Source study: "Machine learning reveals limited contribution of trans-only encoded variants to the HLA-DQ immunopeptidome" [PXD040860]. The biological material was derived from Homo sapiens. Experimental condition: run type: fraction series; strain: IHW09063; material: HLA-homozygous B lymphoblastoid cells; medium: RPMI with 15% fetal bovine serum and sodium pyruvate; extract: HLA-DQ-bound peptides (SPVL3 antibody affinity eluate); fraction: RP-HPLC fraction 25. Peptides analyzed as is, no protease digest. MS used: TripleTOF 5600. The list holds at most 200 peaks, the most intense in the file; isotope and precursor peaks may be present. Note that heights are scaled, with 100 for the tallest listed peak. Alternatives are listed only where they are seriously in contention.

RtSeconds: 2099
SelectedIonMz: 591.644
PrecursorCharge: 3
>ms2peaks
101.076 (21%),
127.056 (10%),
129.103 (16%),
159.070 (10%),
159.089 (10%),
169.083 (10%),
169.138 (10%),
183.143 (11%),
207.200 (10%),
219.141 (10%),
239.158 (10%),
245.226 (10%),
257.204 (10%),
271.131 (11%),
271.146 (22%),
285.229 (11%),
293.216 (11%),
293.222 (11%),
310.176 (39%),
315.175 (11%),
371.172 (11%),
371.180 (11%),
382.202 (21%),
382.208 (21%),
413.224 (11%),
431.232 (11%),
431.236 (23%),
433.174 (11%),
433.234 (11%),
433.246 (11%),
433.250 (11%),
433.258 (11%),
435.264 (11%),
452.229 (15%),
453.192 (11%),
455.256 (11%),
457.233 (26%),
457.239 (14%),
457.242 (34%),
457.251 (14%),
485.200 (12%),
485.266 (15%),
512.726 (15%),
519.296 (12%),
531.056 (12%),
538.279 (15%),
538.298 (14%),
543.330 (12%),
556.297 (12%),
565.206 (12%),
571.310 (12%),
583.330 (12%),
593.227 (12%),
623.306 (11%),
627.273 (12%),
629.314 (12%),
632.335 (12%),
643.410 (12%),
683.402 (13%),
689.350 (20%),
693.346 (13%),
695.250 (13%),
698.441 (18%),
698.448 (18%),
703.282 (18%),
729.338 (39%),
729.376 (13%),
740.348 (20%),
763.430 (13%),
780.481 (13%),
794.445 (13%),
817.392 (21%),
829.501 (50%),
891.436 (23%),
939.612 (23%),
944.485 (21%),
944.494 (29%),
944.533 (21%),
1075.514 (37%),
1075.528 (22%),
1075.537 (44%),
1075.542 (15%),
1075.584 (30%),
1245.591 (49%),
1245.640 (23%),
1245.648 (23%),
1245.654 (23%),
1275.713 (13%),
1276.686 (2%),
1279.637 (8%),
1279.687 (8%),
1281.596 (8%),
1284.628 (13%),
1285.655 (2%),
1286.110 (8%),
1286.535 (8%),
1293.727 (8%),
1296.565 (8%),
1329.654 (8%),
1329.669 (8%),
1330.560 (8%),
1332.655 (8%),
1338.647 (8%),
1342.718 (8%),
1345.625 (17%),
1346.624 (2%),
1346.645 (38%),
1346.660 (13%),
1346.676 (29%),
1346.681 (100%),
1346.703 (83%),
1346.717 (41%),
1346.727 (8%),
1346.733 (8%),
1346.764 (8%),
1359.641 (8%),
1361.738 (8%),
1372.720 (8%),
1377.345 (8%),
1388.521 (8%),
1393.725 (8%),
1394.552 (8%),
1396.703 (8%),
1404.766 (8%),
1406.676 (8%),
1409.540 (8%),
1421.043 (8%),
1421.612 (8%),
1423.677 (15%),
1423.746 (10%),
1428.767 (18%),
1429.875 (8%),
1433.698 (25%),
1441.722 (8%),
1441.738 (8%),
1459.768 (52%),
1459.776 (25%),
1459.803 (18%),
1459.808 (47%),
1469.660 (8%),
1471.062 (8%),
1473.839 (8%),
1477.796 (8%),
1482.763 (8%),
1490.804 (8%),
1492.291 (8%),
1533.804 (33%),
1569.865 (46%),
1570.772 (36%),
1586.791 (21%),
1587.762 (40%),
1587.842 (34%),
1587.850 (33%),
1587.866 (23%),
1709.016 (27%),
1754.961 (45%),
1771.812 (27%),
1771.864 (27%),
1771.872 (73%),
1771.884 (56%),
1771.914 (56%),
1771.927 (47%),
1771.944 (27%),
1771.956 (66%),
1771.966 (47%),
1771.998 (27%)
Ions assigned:
ion	m/z
y1-H2O	129.10
y2	310.18
y3	457.24
y8 2+	538.28
y10 2+	623.31
y5	698.44
y13 2+	794.45
b9	944.49
y7	944.49
b10	1075.51
y8	1075.53
y10	1245.64
y11-NH3	1329.67
y11	1346.68
y12-H2O	1441.74
y12	1459.77
y13-H2O	1569.87
y13-NH3	1570.77
y13	1587.84
Matches:
1. ANQLTGLMDMKIFYK - 99%
Modifications: none
Chemical formula: C80H129N19O22S2
Monoisotopic mass: 1771.9001 Da
Explained intensity: 18%
Backbone bonds with an ion: 10 of 14
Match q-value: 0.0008
Source protein: Sortilin-related receptor (SORL1, Q92673)
Protein's organism: Homo sapiens
Residues whose order the peaks leave open: A1-N2, G6-L7, K11-I12, Y14-K15